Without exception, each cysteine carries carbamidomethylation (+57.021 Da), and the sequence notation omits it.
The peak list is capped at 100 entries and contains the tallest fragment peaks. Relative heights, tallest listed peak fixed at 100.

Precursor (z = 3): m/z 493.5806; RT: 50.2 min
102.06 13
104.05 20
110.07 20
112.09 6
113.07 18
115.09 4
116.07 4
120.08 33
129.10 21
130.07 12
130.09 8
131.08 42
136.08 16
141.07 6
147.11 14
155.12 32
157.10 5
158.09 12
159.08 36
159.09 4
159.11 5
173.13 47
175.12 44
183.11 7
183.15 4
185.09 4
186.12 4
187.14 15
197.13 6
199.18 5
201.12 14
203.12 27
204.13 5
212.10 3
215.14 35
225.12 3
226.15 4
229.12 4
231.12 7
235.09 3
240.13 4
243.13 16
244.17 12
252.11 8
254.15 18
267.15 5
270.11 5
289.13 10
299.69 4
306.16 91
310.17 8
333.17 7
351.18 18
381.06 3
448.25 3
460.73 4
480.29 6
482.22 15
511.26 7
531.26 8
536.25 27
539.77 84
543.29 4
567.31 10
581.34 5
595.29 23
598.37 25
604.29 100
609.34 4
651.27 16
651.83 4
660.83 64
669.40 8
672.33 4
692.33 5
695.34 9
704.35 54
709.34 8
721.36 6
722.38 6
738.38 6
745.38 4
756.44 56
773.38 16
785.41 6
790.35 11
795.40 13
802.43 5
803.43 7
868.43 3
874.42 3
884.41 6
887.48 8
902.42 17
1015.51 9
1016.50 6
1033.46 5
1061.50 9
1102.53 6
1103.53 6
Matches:
1. ASLEGTLRDTEMR (prob. 0.99)
Error: +0.3 ppm | Share of listed intensity explained: 59% | Cleavages seen: 10 of 12 | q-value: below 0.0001 | Order taken from the database: L7-R8, T10-E11
Explained peaks: y1 175.12, y2 306.16, y4 536.25, y5 651.27, y7^2 460.73, y8^2 511.26, y9^2 539.77, y10^2 604.29, y11^2 660.83, y12^2 704.35, b2 159.08, y1-NH3 158.09, y2-NH3 289.13, y6-NH3 790.35, y9-NH3 1061.50, y9-NH3^2 531.26, y10-H2O^2 595.29, y11-H2O^2 651.83, y12-H2O^2 695.34, b2-H2O 141.07, b3-H2O 254.15, a2 131.08, a3 244.17, int SL-CO 173.13, int SL-H2O 183.11, int TL-CO 187.14, int TL-H2O 197.13, int SL 201.12, int TL 215.14, int LE-H2O 225.12, int LE 243.13, immonium E 102.06, immonium M 104.05, immonium R-NH3 112.09

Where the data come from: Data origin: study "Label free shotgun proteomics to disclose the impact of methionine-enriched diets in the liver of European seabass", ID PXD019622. The sample comes from Dicentrarchus labrax. Sample conditions: material: liver; time: 85 days of feeding. Enzymatic digestion was performed using trypsin. Acquisition was done on Q Exactive.